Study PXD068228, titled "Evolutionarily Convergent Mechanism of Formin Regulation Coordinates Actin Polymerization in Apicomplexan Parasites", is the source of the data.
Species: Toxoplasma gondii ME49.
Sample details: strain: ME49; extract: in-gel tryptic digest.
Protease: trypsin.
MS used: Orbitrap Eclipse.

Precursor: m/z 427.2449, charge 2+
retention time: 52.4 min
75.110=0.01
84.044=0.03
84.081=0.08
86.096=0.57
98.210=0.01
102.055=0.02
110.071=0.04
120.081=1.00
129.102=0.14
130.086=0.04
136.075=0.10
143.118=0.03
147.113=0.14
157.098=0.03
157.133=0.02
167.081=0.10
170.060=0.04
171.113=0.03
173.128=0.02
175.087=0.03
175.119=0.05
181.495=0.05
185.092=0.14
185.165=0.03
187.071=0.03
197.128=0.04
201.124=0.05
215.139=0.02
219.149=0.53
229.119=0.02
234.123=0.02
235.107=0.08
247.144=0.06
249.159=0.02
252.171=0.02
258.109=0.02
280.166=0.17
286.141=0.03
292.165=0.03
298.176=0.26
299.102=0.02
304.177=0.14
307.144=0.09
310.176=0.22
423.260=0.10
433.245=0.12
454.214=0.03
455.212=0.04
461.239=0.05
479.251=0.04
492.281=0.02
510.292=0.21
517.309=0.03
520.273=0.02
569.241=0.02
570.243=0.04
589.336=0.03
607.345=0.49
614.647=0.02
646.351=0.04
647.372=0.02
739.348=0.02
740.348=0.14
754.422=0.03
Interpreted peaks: 147.11: y1; 310.18: y2; 423.26: y3; 510.29: y4; 607.35: y5; 304.18: y5++; 247.14: b2; 129.10: y1-H2O; 130.09: y1-NH3; 292.17: y2-H2O; 492.28: y4-H2O; 589.34: y5-H2O; 219.15: a2; 157.10: internal PS-CO; 167.08: internal PS-H2O; 173.13: internal SL-CO; 185.09: internal PS; 201.12: internal SL; 280.17: internal PSL-H2O; 298.18: internal PSL; 461.24: internal PSLY; 84.08: K-NH3 immonium; 86.10: L/I immonium; 120.08: F immonium; 136.08: Y immonium
Likeliest peptide: VFPSLYK
Est. probability: 99%
Mods: none
Error: +0.8 ppm
Share of listed intensity explained: 77%
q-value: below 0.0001
Observed mass: 852.475 Da
Order not fixed by the main ion series: V1-F2